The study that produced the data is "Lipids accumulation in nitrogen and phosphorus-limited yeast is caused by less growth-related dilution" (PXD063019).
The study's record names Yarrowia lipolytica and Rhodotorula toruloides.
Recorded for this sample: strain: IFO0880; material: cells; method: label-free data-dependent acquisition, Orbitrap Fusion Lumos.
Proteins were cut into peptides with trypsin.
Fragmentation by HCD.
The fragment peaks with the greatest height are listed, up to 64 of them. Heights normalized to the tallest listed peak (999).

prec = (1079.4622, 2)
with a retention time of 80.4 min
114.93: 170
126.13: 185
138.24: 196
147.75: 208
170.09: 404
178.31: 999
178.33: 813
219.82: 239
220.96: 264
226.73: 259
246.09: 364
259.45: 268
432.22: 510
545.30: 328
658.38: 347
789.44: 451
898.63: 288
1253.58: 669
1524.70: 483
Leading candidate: NMGESDDGVYDWMLLNNGK
Estimated probability: 90%
Could also be: none
Mods: none
Monoisotopic mass: 2156.9143 Da
Mass error: -2.1 ppm
Explained intensity: 36%
Measured neutral mass: 2156.910 Da
Order not shown by the fragments: N1-M2, G3-D6, D7-V9, Y10-M13, N16-K19
Peak labels:
* 432.22 = y4
* 545.30 = y5
* 658.38 = y6
* 1253.58 = y10
* 1524.70 = y13
* 246.09 = b2